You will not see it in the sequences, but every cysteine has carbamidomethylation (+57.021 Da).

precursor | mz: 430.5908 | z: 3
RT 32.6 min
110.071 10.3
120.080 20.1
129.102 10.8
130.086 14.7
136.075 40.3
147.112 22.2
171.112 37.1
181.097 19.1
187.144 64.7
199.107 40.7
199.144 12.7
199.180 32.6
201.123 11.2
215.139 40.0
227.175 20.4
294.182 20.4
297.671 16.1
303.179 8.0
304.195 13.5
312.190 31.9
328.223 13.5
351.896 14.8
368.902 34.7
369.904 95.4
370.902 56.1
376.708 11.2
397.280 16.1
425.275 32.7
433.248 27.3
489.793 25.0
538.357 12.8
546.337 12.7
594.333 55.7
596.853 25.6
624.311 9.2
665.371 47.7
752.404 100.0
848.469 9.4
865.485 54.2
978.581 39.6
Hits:
#1 PTIILSAYQRK - 99%
Elemental formula: C59H100N16O16 | Calculated mass: 1288.7503 Da | Matched intensity: 77% | Cleavages seen: 8 of 10
Fragment ions: 752.404 y6; 187.144 internal-TI-CO; 594.333 y4; 865.485 y7; 665.371 y5; 199.107 b2; 136.075 immonium Y; 215.139 internal-TI; 978.581 y8; 171.112 a2; 425.275 b4; 199.180 internal-II-CO; 312.190 b3; 433.248 y7²⁺; 596.853 y10²⁺; 489.793 y8²⁺; 147.112 y1; 227.175 internal-II; 294.182 b3-H2O; 181.097 b2-H2O; 297.671 y4²⁺; 397.280 a4; 130.086 y1-NH3; 328.223 internal-TII; 538.357 b5; 546.337 y9²⁺; 201.123 internal-LS; 376.708 y6²⁺; 129.102 y1-H2O; 848.469 y7-NH3

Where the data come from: Derived from Homo sapiens. Proteins were subjected to digestion with trypsin. Peptide fragmentation: HCD.